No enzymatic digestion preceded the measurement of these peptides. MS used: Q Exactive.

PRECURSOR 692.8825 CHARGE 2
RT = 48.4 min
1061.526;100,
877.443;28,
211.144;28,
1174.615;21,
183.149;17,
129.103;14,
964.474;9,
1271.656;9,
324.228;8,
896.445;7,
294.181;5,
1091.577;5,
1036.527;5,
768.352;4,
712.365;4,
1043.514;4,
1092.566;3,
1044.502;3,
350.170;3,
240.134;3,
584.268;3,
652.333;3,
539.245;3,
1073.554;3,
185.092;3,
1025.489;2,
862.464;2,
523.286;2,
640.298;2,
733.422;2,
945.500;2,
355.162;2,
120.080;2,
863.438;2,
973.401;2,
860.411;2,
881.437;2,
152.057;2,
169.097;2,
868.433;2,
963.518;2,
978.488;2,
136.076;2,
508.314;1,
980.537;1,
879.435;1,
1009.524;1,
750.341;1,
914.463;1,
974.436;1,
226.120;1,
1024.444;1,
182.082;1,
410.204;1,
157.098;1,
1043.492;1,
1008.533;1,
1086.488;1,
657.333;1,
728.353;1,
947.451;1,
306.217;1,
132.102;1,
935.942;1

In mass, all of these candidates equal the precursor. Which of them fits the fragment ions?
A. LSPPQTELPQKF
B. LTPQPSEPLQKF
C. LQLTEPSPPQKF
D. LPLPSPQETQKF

Candidate D, LPLPSPQETQKF.

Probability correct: 99%
Fragment ions:
120.080: immonium F
157.098: int PS-CO
183.149: a2+
185.092: int PS
211.144: b2+
226.120: int PQ
294.181: y2+
306.217: b3-H2O+
324.228: b3+
355.162: int PQE
410.204: int PSPQ
508.314: b5+
523.286: y4+
539.245: int PSPQE
584.268: int PQETQ
640.298: int PSPQET
652.333: y5+
712.365: int PQETQK
733.422: b7+
860.411: y7-NH3+
862.464: b8+
877.443: y7+
945.500: b9-H2O+
947.451: y8-NH3+
963.518: b9+
964.474: y8+
1043.514: y9-H2O+
1044.502: y9-NH3+
1061.526: y9+
1073.554: b10-H2O+
1091.577: b10+
1174.615: y10+
1271.656: y11+